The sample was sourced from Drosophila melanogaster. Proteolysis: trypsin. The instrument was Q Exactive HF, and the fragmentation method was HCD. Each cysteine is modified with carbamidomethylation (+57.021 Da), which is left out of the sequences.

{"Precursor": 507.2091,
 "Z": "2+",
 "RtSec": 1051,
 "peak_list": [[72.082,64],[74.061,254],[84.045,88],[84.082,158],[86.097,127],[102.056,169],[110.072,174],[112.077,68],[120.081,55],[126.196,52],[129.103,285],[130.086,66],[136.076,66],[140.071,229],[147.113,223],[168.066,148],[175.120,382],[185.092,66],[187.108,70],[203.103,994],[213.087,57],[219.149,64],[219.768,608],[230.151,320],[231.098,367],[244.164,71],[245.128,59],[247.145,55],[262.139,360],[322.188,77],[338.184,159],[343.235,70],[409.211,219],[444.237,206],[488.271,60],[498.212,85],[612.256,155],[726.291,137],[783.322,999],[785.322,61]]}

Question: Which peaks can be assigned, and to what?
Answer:
y1 +R 175.120
y2 +Y 338.184
y3 +C 498.212
y4 +N 612.256
y5 +N 726.291
y6 +G 783.322
b2 +TE 231.098
b2-H2O 213.087
a1 74.061
a2 203.103
imm(E-H2O) 84.045
imm(E) 102.056
imm(Y) 136.076

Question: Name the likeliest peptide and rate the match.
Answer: TEGNNCYR
Posterior probability: 99%